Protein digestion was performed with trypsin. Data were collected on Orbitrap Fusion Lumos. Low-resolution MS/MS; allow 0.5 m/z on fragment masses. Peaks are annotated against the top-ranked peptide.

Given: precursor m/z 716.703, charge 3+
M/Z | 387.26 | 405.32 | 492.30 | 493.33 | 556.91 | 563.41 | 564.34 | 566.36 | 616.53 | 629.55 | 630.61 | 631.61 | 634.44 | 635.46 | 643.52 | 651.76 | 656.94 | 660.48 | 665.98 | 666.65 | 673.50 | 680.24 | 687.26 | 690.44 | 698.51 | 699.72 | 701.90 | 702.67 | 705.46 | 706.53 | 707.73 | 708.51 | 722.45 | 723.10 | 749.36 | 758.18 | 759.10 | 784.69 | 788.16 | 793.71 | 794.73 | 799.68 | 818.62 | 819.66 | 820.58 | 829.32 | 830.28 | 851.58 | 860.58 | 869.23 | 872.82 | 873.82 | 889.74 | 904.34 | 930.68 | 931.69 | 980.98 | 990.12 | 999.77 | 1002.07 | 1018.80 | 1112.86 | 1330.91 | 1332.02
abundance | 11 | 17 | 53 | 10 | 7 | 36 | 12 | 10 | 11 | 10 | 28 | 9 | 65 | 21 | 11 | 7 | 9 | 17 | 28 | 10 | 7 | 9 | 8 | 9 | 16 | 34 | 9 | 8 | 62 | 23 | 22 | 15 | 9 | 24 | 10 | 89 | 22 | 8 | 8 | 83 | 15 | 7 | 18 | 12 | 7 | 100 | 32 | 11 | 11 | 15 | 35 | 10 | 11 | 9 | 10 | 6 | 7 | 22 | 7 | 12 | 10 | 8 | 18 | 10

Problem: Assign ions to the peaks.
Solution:
- y_3, 405.32
- y_4, 492.30
- y_5, 563.41
- y_6, 634.44
- y_7, 705.46
- y_8, 818.62
- y_13^2, 660.48
- b_6, 629.55
- b_9, 930.68
- b_12^2, 630.61
- b_13, 1330.91
- b_13^2, 665.98
- b_14^2, 722.45
- b_15^2, 758.18
- b_16^2, 793.71
- b_17^2, 829.32
- b_18^2, 872.82
- y_3-H2O, 387.26
- b_7-H2O, 698.51
- b_11-H2O^2, 556.91
- b_13-H2O^2, 656.94
- b_16-H2O^2, 784.69
- y_4 isotope, 493.33
- y_5 isotope, 564.34
- y_6 isotope, 635.46
- y_7 isotope, 706.53
- y_8 isotope, 819.66
- b_9 isotope, 931.69
- b_13 isotope, 1332.02

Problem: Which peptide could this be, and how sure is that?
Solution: VAELSESLTSIEAIAAASEEK, probability 99%